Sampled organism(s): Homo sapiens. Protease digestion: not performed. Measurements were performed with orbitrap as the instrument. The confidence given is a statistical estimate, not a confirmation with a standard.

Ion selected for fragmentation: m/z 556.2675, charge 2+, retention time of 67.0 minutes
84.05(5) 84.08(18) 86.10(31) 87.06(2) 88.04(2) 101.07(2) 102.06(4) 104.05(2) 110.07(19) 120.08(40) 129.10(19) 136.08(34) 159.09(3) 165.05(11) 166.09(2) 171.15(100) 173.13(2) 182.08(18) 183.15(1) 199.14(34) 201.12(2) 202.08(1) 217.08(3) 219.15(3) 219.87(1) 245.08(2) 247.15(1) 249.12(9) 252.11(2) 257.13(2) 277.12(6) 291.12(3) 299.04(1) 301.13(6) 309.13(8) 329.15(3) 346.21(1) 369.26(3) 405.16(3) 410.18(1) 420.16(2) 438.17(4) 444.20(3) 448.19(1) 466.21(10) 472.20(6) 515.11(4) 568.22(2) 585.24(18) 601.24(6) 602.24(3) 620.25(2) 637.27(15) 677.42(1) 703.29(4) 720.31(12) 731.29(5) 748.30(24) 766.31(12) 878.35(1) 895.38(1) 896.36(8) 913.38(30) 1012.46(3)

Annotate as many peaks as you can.
166.09 = y1, 329.15 = y2, 466.21 = y3, 637.27 = y5, 766.31 = y6, 913.38 = y7, 1012.46 = y8, 199.14 = b2, 346.21 = b3, 620.25 = y5-NH3, 748.30 = y6-H2O, 895.38 = y7-H2O, 896.36 = y7-NH3, 448.19 = y7-H2O²⁺, 171.15 = a2, 219.15 = internal-VF-CO, 247.15 = internal-VF, 249.12 = internal-FE-CO, 252.11 = internal-NH, 277.12 = internal-FE, 301.13 = internal-HY, 309.13 = internal-GNH, 438.17 = internal-EGNH, 472.20 = internal-GNHY, 84.05 = immonium E-H2O, 87.06 = immonium N, 102.06 = immonium E, 110.07 = immonium H, 120.08 = immonium F, 136.08 = immonium Y

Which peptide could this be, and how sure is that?
VVFEGNHYF
Probability: 99%
Could also be: nothing close

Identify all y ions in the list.
y1, y2, y3, y5, y6, y7 and y8.

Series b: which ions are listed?
b2 and b3.

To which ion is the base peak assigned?
m/z 171.15 is labelled a2, which refers to the first 2 residues (VV), charge 1+, minus CO.